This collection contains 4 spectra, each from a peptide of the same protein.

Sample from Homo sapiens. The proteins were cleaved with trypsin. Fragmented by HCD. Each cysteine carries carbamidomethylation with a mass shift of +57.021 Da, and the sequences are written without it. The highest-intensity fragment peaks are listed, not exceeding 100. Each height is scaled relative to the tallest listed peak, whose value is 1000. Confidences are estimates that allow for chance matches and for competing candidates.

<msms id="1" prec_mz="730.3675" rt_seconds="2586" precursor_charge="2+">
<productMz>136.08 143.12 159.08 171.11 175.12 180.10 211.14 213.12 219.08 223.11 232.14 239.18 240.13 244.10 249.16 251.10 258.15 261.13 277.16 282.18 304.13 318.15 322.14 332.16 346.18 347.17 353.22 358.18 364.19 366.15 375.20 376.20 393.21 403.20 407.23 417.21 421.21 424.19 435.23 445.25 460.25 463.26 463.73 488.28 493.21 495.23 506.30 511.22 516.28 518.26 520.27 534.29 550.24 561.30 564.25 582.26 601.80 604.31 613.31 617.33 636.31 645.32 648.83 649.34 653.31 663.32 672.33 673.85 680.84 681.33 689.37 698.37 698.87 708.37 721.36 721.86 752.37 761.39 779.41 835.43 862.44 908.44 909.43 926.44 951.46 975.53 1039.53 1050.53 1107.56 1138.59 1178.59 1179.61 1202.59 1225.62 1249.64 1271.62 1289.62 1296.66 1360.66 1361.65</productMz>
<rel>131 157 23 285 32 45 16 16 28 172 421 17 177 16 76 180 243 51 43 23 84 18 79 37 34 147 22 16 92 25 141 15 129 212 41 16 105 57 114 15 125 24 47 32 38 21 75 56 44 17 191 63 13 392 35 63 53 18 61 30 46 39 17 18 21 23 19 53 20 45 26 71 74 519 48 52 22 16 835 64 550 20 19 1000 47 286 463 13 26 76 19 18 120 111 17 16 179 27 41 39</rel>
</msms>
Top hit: VASYIM(+15.99)AFTLDGR
Assignment confidence: very strong
Could also be: -
Peak annotations: 175.12 y1 | 232.14 y2 | 347.17 y3 | 460.25 y4 | 561.30 y5 | 708.37 y6 | 779.41 y7 | 926.44 y8 | 463.73 y8++ | 1039.53 y9 | 520.27 y9++ | 1202.59 y10 | 601.80 y10++ | 1289.62 y11 | 645.32 y11++ | 1360.66 y12 | 680.84 y12++ | 171.11 b2 | 258.15 b3 | 421.21 b4 | 534.29 b5 | 681.33 b6 | 752.37 b7 | 346.18 y6-NH3++ | 761.39 y7-H2O | 862.44 y8-CH4SO | 908.44 y8-H2O | 975.53 y9-CH4SO | 1138.59 y10-CH4SO | 1225.62 y11-CH4SO | 1271.62 y11-H2O | 613.31 y11-CH4SO++ | 636.31 y11-H2O++ | 1296.66 y12-CH4SO | 648.83 y12-CH4SO++ | 240.13 b3-H2O | 403.20 b4-H2O | 516.28 b5-H2O | 617.33 b6-CH4SO | 663.32 b6-H2O | 143.12 a2 | 393.21 a4 | 506.30 a5 | 698.37 precursor-CH4SO++ | 721.36 precursor-H2O++ | 159.08 internal-AS | 219.08 internal-M(+15.99)A | 223.11 internal-SY-CO | 249.16 internal-YI-CO | 251.10 internal-SY | 261.13 internal-IM(+15.99) | 277.16 internal-YI | 304.13 internal-ASY-H2O | 322.14 internal-ASY | 332.16 internal-IM(+15.99)A | 364.19 internal-SYI | 366.15 internal-M(+15.99)AF | 424.19 internal-YIM(+15.99) | 435.23 internal-ASYI | 495.23 internal-YIM(+15.99)A | 511.22 internal-SYIM(+15.99) | 136.08 immonium Y | 649.34 y12-CH4SO++ isotope | 698.87 precursor-CH4SO++ isotope | 721.86 precursor-H2O++ isotope

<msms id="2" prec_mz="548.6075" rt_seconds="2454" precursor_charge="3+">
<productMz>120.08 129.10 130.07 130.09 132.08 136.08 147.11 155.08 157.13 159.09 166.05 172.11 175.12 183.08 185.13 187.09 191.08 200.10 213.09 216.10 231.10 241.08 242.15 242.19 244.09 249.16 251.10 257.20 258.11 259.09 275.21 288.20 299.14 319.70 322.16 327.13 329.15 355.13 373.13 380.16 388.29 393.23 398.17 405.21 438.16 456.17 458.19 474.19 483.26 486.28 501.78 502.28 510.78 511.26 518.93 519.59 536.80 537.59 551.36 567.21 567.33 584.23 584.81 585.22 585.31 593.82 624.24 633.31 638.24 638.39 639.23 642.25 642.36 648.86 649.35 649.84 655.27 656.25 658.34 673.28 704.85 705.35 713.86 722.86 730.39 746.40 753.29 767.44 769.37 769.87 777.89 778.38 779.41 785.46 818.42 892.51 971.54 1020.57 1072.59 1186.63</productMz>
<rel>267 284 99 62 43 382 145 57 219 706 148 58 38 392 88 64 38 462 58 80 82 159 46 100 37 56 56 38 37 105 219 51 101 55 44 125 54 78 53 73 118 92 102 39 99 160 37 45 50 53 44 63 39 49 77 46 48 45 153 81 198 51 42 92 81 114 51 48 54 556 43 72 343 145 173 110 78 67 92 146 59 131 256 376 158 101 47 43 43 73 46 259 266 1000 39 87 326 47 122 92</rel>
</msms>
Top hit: AQEENTWFSYLKK
Assignment confidence: very strong
Could also be: -
Peak annotations: 147.11 y1 | 275.21 y2 | 388.29 y3 | 551.36 y4 | 638.39 y5 | 319.70 y5++ | 785.46 y6 | 393.23 y6++ | 971.54 y7 | 486.28 y7++ | 1072.59 y8 | 536.80 y8++ | 1186.63 y9 | 593.82 y9++ | 658.34 y10++ | 722.86 y11++ | 200.10 b2 | 329.15 b3 | 458.19 b4 | 673.28 b6 | 129.10 y1-H2O | 130.09 y1-NH3 | 257.20 y2-H2O | 767.44 y6-H2O | 584.81 y9-H2O++ | 585.31 y9-NH3++ | 713.86 y11-H2O++ | 777.89 y12-H2O++ | 778.38 y12-NH3++ | 183.08 b2-NH3 | 655.27 b6-H2O | 656.25 b6-NH3 | 172.11 a2 | 216.10 internal-NT | 231.10 internal-EE-CO | 241.08 internal-EE-H2O | 242.19 internal-LK | 244.09 internal-EN | 251.10 internal-SY | 258.11 internal-QE | 259.09 internal-EE | 355.13 internal-EEN-H2O | 373.13 internal-EEN | 380.16 internal-FSY-H2O | 398.17 internal-FSY | 474.19 internal-EENT | 511.26 internal-FSYL | 120.08 immonium F | 136.08 immonium Y | 159.09 immonium W

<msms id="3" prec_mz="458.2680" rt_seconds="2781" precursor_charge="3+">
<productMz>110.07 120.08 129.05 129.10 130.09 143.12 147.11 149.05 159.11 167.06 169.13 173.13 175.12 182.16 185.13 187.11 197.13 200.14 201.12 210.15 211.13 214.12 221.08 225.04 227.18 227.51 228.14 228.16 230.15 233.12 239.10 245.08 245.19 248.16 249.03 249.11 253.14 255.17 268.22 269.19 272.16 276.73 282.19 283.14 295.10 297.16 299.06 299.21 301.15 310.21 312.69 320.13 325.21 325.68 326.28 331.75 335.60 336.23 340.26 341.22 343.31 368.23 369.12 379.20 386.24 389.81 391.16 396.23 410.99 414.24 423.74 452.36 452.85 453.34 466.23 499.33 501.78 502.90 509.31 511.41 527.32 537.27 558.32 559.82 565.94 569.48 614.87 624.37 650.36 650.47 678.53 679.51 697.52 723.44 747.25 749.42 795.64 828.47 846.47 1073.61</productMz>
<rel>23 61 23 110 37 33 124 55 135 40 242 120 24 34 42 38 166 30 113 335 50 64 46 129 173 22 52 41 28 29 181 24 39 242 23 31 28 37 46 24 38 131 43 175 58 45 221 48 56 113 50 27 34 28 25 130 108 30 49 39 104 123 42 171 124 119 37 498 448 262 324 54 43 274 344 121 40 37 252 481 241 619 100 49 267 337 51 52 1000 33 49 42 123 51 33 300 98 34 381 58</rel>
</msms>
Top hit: ISVGGLPVLASMTK
Assignment confidence: very strong
Could also be: -
Peak annotations: 147.11 y1 | 248.16 y2 | 379.20 y3 | 466.23 y4 | 537.27 y5 | 650.36 y6 | 325.68 y6++ | 749.42 y7 | 846.47 y8 | 423.74 y8++ | 1073.61 y11 | 201.12 b2 | 414.24 b5 | 527.32 b6 | 624.37 b7 | 723.44 b8 | 129.10 y1-H2O | 130.09 y1-NH3 | 230.15 y2-H2O | 828.47 y8-H2O | 282.19 b3-H2O | 396.23 b5-H2O | 509.31 b6-H2O | 173.13 a2 | 386.24 a5 | 499.33 a6 | 159.11 internal-SV-CO | 169.13 internal-PV-CO | 185.13 internal-LA | 187.11 internal-SV | 197.13 internal-PV | 214.12 internal-VGG | 228.14 internal-GGL | 272.16 internal-LAS | 310.21 internal-LPV | 320.13 internal-SMT | 391.16 internal-ASMT

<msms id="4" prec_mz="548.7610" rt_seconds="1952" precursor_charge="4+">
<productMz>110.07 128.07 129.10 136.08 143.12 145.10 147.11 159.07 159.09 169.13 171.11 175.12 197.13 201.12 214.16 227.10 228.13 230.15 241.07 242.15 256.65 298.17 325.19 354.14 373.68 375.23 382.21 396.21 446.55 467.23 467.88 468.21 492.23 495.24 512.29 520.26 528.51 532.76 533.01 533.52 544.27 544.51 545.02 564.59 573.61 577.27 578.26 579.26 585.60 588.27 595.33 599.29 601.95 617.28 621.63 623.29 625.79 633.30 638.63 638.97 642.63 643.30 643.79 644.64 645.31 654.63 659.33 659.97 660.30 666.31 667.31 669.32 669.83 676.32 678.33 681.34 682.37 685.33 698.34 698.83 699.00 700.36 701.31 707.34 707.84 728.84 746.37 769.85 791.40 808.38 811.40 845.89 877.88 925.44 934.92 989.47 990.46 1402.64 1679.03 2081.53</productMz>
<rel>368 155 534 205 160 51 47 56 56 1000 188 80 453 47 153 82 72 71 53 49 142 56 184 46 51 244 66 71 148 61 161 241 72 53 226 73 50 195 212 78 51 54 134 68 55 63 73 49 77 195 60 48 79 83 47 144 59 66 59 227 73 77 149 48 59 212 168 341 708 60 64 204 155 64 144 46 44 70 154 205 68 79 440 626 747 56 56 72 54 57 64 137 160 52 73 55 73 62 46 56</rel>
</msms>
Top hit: PVQLSEHPEWNESM(+15.99)HSLR
Assignment confidence: very strong
Could also be: -
Peak annotations: 175.12 y1 | 375.23 y3 | 512.29 y4 | 256.65 y4++ | 659.33 y5 | 746.37 y6 | 373.68 y6++ | 588.27 y9++ | 701.31 y11++ | 467.88 y11+++ | 769.85 y12++ | 877.88 y14++ | 585.60 y14+++ | 699.00 y17+++ | 197.13 b2 | 325.19 b3 | 791.40 b7 | 396.21 b7++ | 595.33 y5-CH4SO | 682.37 y6-CH4SO | 811.40 y7-CH4SO | 579.26 y9-H2O++ | 669.32 y11-CH4SO++ | 845.89 y14-CH4SO++ | 169.13 a2 | 532.76 precursor-CH4SO++++ | 544.27 precursor-H2O++++ | 544.51 precursor-NH3++++ | 354.14 internal-SEH | 467.23 internal-LSEH | 110.07 immonium H | 159.09 immonium W | 468.21 y11+++ isotope | 533.01 precursor-CH4SO++++ isotope

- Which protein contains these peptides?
  Soluble calcium-activated nucleotidase 1 (CANT1, Q8WVQ1).

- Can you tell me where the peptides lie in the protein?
  PVQLSEHPEWNESMHSLR (2-19), ISVGGLPVLASMTK (20-33), AQEENTWFSYLKK (119-131), VASYIMAFTLDGR (370-382).

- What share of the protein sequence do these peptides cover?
  In residues: 58 of 401, or 14%.